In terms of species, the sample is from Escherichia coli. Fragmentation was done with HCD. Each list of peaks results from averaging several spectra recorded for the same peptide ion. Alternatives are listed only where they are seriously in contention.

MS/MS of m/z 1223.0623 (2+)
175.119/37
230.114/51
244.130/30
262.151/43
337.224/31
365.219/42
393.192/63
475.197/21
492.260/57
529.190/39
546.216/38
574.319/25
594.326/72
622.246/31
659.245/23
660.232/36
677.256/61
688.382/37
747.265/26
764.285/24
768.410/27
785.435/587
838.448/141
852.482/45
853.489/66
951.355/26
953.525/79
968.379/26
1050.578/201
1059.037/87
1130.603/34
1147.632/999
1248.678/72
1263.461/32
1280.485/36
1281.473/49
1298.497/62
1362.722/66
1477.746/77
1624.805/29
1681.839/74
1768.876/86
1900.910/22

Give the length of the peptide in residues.
It contains 23 residues.

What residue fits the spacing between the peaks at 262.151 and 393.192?
That is a gap of 131.041, so it matches methionine (M) (residue mass 131.040).

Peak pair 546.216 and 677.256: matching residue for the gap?
It works out to 131.040, which fits methionine (M) (residue mass 131.040).

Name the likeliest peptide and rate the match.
{"SDTQNMSGFDNTPPPAPPVVMSR": "almost certain"}

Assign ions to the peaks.
175.119: y1
230.114: int TQ
262.151: y2
365.219: int APPV
393.192: y3
475.197: int TQNM
492.260: y4
529.190: b5-17
546.216: b5
574.319: y11^2
659.245: b6-18
660.232: b6-17
677.256: b6
688.382: y6
747.265: b7-17
764.285: b7
768.410: y7-17
785.435: y7
951.355: b9-17
953.525: y9
968.379: b9
1050.578: y10
1130.603: y11-17
1147.632: y11
1248.678: y12
1280.485: b12-18
1281.473: b12-17
1298.497: b12
1362.722: y13
1477.746: y14
1624.805: y15
1681.839: y16
1768.876: y17

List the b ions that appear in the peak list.
b5, b6, b7, b9 and b12.